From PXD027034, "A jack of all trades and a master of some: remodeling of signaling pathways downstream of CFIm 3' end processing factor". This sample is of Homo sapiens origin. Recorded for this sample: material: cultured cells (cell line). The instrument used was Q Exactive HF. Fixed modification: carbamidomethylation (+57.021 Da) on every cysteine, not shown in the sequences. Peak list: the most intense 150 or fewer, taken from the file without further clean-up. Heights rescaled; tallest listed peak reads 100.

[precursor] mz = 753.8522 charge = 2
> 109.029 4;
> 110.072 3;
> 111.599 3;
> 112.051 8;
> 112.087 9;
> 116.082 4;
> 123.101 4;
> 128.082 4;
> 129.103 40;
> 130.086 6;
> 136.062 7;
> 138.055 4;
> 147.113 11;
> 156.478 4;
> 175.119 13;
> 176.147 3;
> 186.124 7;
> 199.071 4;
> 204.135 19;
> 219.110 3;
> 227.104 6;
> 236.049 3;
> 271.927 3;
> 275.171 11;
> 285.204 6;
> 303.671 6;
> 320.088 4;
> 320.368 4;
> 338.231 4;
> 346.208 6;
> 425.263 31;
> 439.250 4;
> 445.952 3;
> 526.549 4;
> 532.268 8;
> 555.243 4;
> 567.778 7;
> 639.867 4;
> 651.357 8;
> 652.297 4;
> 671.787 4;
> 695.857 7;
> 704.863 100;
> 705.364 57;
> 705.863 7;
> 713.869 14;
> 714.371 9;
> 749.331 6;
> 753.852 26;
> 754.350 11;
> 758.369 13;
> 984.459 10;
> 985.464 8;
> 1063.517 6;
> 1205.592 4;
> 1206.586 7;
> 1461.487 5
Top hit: RKAS(+79.97)PEPEGEAAGK, probability 99%
Mods: phosphorylation on S4
Molecular formula: C59H100N19O25P
Calculated mass: 1505.6875 Da
Error: +1.5 ppm
Protein's organism: Homo sapiens
Peak identities: y1 at 147.113, y2 at 204.135, y3 at 275.171, y4 at 346.208, y6 at 532.268, y8 at 758.369, y10 at 984.459, b2 at 285.204, b6 at 749.331, b12^2 at 652.297, y1-H2O at 129.103, y1-NH3 at 130.086, y2-H2O at 186.124, b3-H2O at 338.231, b4-H3PO4 at 425.263, b6-H3PO4 at 651.357, b10-H3PO4 at 1063.517, b11-H3PO4^2 at 567.778, b12-H3PO4 at 1205.592, b13-H2O^2 at 671.787, precursor-H3PO4^2 at 704.863, precursor^2 at 753.852, int(PE) at 227.104, int(PEGEAA) at 555.243, immonium R-NH3 at 112.087, precursor-H3PO4^2 M+1 at 705.364, precursor-H3PO4^2 M+2 at 705.863, precursor^2 M+1 at 754.350, y10 M+1 at 985.464